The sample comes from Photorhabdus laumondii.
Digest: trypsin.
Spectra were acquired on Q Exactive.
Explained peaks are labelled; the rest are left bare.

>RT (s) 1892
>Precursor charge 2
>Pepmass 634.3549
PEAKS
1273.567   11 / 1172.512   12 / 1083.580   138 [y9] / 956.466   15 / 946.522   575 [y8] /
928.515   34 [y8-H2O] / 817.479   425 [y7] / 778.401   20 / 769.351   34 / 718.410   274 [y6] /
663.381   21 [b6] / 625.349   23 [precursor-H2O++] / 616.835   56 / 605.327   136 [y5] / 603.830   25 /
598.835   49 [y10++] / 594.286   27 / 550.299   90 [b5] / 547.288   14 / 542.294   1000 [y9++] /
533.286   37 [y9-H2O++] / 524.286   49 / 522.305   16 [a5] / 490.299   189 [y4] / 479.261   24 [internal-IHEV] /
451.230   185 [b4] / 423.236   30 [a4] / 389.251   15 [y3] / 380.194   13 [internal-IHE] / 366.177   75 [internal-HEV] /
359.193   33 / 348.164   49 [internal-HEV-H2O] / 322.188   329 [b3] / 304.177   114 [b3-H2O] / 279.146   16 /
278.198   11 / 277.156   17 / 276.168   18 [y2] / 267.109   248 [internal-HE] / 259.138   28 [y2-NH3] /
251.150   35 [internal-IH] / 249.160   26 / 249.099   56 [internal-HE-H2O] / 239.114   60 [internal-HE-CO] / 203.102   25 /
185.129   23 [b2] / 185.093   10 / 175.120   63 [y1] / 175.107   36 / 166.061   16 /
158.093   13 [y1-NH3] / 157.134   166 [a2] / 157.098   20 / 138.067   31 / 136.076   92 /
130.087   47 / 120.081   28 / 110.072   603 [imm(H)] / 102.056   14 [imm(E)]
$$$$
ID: AIHEVLDTITR
Match confidence: 99%
Matched intensity: 89%
Bond coverage: 10 of 10
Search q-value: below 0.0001
Neutral mass: 1266.695 Da
Residues the ladder does not order: none